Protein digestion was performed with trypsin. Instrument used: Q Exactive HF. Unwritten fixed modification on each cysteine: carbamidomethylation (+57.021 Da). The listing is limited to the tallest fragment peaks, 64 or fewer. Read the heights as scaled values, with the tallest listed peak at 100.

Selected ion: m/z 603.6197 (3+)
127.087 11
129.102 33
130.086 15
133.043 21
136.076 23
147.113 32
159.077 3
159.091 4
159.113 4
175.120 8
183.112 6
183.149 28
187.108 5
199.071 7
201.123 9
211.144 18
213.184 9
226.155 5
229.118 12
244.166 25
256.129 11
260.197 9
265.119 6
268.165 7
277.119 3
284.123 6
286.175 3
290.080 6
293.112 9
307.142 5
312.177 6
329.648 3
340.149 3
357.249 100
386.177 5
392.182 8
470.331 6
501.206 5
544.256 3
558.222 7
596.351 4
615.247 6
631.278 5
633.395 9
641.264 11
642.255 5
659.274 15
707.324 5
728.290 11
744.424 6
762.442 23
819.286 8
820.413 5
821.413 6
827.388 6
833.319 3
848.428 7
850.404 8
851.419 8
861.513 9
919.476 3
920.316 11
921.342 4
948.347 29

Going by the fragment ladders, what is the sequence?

Precursor at m/z 603.6197 and 3+, hence neutral mass 1807.837 Da.

Start at 19.018 (water plus a proton) and follow the y series from the C-terminus:
y1 147.113: +128.095 = K
y2 260.197: +113.084 = L/I
y3 357.249: +97.052 = P
y4 470.331: +113.082 = L/I
y5 633.395: +163.064 = Y
y6 762.442: +129.047 = E
y7 861.513: +99.071 = V
What is left from the last y ion to MH+: 947.33 = residues left unassigned

b series from the N-terminal end, starting value H+ (1.007):
b 386.177: +385.170 = residues left unassigned
b 501.206: +115.029 = D
b 558.222: +57.016 = G
b 659.274: +101.052 = T
b 948.347: +289.073 = a gap (could be C(+57.02) + E, in either order)

Putting the steps together: [385.170 Da]DGT[289.073 Da]VEYLPLK. This is not a full sequence. Leu and Ile weigh the same, so both are written L.

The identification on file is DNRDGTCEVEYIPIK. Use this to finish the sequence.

- DNR: calculated 385.171, observed 385.170
- C[Carbamidomethyl]E: calculated 289.073, observed 289.073
Total: 1807.841 Da calculated, 1807.837 Da from the precursor.

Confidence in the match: almost certain
Peak annotations:
- 129.102: y1-H2O
- 130.086: y1-NH3
- 133.043: imm(C(cam))
- 136.076: imm(Y)
- 147.113: y1
- 159.077: internal GT
- 183.149: internal IP-CO
- 201.123: internal EV-CO
- 211.144: internal IP
- 229.118: internal EV
- 260.197: y2
- 265.119: internal EY-CO
- 290.080: internal CE
- 293.112: internal EY
- 357.249: y3
- 386.177: b3
- 392.182: internal VEY
- 470.331: y4
- 501.206: b4
- 558.222: b5
- 631.278: a6
- 633.395: y5
- 641.264: b6-H2O
- 642.255: b6-NH3
- 659.274: b6
- 744.424: y6-H2O
- 762.442: y6
- 861.513: y7
- 948.347: b8